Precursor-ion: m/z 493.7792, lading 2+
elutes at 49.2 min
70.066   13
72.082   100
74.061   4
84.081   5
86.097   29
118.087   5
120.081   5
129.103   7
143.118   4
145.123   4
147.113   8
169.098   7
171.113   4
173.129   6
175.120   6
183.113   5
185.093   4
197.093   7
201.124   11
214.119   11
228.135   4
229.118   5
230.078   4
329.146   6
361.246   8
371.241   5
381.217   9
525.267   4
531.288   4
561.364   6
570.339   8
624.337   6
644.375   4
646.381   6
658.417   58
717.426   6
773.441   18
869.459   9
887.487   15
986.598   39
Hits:
1. VNDPSLTIK (99%)
Modified residues: none; Formula: C43H75N11O15; Calculated mass: 985.5444 Da; Precursor mass error: -0.6 ppm; Backbone bonds with an ion: 6 of 8; Protein: Cytochrome c oxidase subunit 2 (MT-CO2, P00403); Residues: 90-98; Measured neutral mass: 985.544 Da
Annotated peaks: P immonium = 70.066 | V immonium = 72.082 | T immonium = 74.061 | K-NH3 immonium = 84.081 | L/I immonium = 86.097 | y(1)-H2O = 129.103 | y(1) = 147.113 | int SL-CO = 173.129 | int SL-H2O = 183.113 | int PS = 185.093 | b(2)-NH3 = 197.093 | int SL = 201.124 | b(2) = 214.119 | int ND = 230.078 | b(3) = 329.146 | y(3) = 361.246 | y(5) = 561.364 | y(6) = 658.417 | y(7) = 773.441 | y(8) = 887.487

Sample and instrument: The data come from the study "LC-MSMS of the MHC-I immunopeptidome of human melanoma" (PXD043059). Source organism: Homo sapiens. Sample details: extract: MHC class I immunoprecipitated peptides. No protease digestion was performed before the peptides were measured. Instrument | orbitrap.